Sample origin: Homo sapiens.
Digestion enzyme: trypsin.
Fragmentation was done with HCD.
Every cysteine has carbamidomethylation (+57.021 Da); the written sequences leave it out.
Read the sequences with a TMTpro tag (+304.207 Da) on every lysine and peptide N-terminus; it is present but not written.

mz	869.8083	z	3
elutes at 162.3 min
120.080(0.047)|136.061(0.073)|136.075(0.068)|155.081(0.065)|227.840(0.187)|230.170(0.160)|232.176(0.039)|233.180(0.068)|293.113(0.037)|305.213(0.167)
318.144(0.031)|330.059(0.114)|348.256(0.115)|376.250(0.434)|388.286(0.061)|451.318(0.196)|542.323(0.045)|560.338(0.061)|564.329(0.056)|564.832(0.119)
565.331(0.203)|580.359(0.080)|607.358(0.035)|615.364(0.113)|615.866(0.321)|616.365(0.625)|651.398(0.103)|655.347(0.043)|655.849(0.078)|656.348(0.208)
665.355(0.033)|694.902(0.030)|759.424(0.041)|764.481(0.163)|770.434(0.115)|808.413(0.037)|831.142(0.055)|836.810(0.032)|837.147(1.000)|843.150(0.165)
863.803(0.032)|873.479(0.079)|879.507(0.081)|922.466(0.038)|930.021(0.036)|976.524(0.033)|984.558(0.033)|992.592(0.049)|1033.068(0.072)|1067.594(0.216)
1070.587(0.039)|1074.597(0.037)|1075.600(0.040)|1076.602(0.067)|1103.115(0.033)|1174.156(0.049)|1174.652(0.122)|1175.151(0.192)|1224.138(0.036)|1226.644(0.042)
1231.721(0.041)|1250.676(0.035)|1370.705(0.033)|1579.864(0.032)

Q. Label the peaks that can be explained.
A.
* 451.318 = y(1)
* 580.359 = y(2)
* 651.398 = y(3)
* 764.481 = y(4)
* 879.507 = y(5)
* 992.592 = y(6)
* 1250.676 = y(8)
* 984.558 = y(12)++
* 376.250 = b(1)
* 808.413 = b(9)++
* 922.466 = b(11)++
* 1067.594 = y(14)-H3PO4++
* 542.323 = b(3)-H3PO4
* 770.434 = b(5)-H3PO4
* 694.902 = b(8)-H3PO4++
* 759.424 = b(9)-H3PO4++
* 873.479 = b(11)-H3PO4++
* 930.021 = b(12)-H3PO4++
* 348.256 = a(1)
* 837.147 = p-H3PO4+++
* 863.803 = p-H2O+++
* 305.213 = tag ion

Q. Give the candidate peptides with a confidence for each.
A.
1. APS[Phospho]IDGKEELDLAEK (0.99)

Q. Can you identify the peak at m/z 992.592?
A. Ion y(6) is the peak at m/z 992.592: the last 6 residues (LDLAEK), charge 1+.

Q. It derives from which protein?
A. Bromodomain-containing protein 8 (BRD8, Q9H0E9), residues 385 to 399.

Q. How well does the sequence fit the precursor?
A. The m/z calculates to 869.8081, so the error is +0.2 ppm.

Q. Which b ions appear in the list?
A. b1, b9 and b11.